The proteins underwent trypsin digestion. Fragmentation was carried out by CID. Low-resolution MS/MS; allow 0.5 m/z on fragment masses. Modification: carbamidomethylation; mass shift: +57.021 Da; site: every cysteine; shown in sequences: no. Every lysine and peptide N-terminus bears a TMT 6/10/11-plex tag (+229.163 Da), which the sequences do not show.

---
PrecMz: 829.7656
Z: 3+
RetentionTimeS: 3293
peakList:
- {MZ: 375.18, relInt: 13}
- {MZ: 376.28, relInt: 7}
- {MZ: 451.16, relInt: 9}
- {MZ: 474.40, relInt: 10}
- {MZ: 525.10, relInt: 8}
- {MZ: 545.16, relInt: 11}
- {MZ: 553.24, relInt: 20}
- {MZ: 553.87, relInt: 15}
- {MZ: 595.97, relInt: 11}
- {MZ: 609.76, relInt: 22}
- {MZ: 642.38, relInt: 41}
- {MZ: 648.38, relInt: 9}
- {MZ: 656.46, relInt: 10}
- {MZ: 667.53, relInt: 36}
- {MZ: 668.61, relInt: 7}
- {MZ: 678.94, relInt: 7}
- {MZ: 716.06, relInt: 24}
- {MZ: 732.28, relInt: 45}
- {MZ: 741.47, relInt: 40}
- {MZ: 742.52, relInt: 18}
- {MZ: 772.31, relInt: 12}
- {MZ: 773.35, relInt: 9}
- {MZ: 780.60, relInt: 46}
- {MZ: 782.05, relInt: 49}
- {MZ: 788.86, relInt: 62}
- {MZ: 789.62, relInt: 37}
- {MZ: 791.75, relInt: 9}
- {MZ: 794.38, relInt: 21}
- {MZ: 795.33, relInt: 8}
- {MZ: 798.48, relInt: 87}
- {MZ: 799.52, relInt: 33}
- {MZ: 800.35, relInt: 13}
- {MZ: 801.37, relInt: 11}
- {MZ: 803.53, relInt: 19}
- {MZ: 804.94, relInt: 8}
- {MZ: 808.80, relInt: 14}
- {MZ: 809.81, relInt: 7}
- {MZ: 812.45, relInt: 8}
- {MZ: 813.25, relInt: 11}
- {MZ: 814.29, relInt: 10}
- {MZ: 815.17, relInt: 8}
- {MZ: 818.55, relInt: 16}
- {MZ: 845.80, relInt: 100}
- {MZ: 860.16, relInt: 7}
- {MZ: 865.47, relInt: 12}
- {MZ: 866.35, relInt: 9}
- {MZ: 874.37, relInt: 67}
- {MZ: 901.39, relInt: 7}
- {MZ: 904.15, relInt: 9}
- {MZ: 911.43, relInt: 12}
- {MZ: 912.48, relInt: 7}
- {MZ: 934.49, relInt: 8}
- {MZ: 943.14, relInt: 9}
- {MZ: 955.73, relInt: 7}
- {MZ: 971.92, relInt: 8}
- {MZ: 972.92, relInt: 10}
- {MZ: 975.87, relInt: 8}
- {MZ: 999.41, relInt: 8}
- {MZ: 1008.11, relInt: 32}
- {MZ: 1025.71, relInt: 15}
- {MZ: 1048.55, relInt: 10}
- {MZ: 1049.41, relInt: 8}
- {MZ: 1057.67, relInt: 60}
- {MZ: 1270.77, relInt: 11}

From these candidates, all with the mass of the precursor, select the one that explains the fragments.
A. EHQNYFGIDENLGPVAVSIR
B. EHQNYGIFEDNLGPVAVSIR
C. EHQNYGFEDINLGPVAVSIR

Best fit: A
Matched b and y ions per candidate: 20 for A, 16 for B and 16 for C.

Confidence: 99%
Peak labels: y3+ = 375.18, y4+ = 474.40, y5+ = 545.16, y7+ = 741.47, y8+ = 798.48, y9+ = 911.43, y10+ = 1025.71, y15++ = 794.38, b5+ = 901.39, b5++ = 451.16, b6+ = 1048.55, b6++ = 525.10, b7++ = 553.24, b8++ = 609.76, b9++ = 667.53, b10++ = 732.28, b11++ = 788.86, b12++ = 845.80, b13++ = 874.37, b15++ = 971.92, y7+ isotope = 742.52, y8+ isotope = 799.52, y9+ isotope = 912.48, b6+ isotope = 1049.41